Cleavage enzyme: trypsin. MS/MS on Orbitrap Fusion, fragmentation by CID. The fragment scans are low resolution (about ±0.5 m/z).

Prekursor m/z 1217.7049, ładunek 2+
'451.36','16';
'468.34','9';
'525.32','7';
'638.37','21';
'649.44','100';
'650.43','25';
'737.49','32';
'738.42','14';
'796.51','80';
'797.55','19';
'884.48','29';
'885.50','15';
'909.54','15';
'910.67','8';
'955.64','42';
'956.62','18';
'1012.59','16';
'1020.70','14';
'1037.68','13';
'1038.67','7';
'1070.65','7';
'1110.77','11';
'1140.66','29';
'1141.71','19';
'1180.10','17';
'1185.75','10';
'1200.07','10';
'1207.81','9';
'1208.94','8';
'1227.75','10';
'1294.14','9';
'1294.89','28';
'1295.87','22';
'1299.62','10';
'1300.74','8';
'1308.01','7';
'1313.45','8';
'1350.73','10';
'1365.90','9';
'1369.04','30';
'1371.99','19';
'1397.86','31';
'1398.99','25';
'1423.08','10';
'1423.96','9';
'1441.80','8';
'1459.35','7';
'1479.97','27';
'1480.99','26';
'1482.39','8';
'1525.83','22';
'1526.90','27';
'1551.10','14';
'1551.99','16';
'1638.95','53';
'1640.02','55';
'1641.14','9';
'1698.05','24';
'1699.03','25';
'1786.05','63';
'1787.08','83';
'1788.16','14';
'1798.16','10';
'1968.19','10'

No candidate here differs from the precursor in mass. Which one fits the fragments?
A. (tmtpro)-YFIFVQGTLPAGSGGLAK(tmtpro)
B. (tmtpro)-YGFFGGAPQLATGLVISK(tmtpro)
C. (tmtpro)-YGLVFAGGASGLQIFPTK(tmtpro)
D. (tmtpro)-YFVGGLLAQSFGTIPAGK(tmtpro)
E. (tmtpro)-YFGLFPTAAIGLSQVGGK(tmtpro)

(tmtpro)-YGLVFAGGASGLQIFPTK(tmtpro) (C). A count of matched b and y ions gives 4 for A, 4 for B, 25 for C, 3 for D and 3 for E.

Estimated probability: 99%
Fragment annotation: 451.36 (y1), 649.44 (y3), 796.51 (y4), 909.54 (y5), 1037.68 (y6), 1207.81 (y8), 1294.89 (y9), 1365.90 (y10), 1479.97 (y12), 1698.05 (y14), 468.34 (b1), 525.32 (b2), 638.37 (b3), 737.49 (b4), 884.48 (b5), 955.64 (b6), 1012.59 (b7), 1140.66 (b9), 1227.75 (b10), 1397.86 (b12), 1525.83 (b13), 1638.95 (b14), 1786.05 (b15), 1020.70 (y6-NH3), 650.43 (y3 13C), 738.42 (b4 13C), 797.55 (y4 13C), 885.50 (b5 13C), 910.67 (y5 13C), 956.62 (b6 13C), 1038.67 (y6 13C), 1141.71 (b9 13C), 1295.87 (y9 13C), 1398.99 (b12 13C), 1480.99 (y12 13C), 1640.02 (b14 13C), 1699.03 (y14 13C), 1787.08 (b15 13C)